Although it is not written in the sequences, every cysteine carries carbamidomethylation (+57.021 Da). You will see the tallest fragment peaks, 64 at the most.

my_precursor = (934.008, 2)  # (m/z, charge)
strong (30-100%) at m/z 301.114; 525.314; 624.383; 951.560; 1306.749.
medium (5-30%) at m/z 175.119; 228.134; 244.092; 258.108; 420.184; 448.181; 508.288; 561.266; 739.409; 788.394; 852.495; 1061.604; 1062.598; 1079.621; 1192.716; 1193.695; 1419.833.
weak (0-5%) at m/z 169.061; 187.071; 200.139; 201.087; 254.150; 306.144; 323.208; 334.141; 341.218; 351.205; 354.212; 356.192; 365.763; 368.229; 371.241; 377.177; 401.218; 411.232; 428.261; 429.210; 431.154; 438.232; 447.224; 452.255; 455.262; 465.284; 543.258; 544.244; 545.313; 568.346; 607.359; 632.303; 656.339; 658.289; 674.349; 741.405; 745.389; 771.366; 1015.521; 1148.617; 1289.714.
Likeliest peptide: (+43.01)-AEGFINLQVIDVPGPVR
Confidence: fairly confident, 85%
Close rivals: none
PTMs: carbamylation on the N-terminus
Formula: C84H135N23O25
Matched intensity: 91%
Cleavages seen: 14 of 16
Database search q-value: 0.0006
Protein: Titin (Ttn, A2ASS6)
Residues: 14867-14883
Organism: Mus musculus
Neutral mass: 1866.001 Da
Residues whose order the peaks leave open: A1-E2, P15-V16
Ion assignments: int EG-H2O = 169.061 | y(1) = 175.119 | int EG = 187.071 | int IN-CO = 200.139 | int IN = 228.134 | b(2) = 244.092 | int VPG = 254.150 | b(3) = 301.114 | int EGF = 334.141 | int INL = 341.218 | int VPGP = 351.205 | y(3)-NH3 = 354.212 | int NLQ = 356.192 | y(3) = 371.241 | y(4)-NH3 = 411.232 | y(4) = 428.261 | int EGFI = 447.224 | b(4) = 448.181 | int NLQV = 455.262 | y(5)-NH3 = 508.288 | y(5) = 525.314 | b(5)-H2O = 543.258 | b(5) = 561.266 | y(6)-NH3 = 607.359 | y(6) = 624.383 | b(6)-NH3 = 658.289 | y(7) = 739.409 | b(7)-NH3 = 771.366 | b(7) = 788.394 | y(8) = 852.495 | y(9) = 951.560 | b(9) = 1015.521 | y(10)-H2O = 1061.604 | y(10)-NH3 = 1062.598 | y(10) = 1079.621 | y(11) = 1192.716 | y(12)-NH3 = 1289.714 | y(12) = 1306.749 | y(13) = 1419.833

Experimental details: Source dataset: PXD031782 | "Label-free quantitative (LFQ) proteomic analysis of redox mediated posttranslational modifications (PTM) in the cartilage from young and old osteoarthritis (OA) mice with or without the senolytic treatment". Biological source: Mus musculus. Recorded for this sample: strain: C57BL/6; material: knee joint cartilage; health: osteoarthritis (anterior cruciate ligament transection). Enzyme: trypsin. MS instrument: Q Exactive HF.